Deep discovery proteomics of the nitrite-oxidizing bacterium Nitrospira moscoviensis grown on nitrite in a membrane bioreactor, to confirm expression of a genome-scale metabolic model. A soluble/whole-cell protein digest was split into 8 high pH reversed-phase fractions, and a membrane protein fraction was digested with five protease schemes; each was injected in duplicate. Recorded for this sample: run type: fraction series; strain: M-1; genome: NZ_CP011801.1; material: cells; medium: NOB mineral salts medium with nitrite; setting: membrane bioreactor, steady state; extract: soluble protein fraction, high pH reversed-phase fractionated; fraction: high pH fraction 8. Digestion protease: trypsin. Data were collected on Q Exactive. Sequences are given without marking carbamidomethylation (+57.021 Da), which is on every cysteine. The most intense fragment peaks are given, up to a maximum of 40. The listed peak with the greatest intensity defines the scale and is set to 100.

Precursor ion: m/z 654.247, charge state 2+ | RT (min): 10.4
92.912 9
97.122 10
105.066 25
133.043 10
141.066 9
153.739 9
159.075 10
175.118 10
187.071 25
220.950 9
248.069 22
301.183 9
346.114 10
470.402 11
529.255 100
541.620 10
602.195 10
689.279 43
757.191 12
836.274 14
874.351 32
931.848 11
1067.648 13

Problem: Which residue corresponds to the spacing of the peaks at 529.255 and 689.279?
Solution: Subtraction gives 160.024, which matches the residue mass of cysteine (C) with carbamidomethylation (160.031).

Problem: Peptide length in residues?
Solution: Residue count: 11.

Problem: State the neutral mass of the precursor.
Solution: Evaluating 2 × (m/z − 1.00728) gives 1306.479 Da.

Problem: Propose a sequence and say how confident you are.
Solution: GESCGQCPPCR
How sure: confident, 99%

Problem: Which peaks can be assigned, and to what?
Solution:
* 529.255 = y4
* 689.279 = y5
* 874.351 = y7
* 187.071 = b2
* 248.069 = SC internal
* 159.075 = a2
* 602.195 = b6-NH3
* 133.043 = imm C(cam)
* 346.114 = CGQ internal
* 175.118 = y1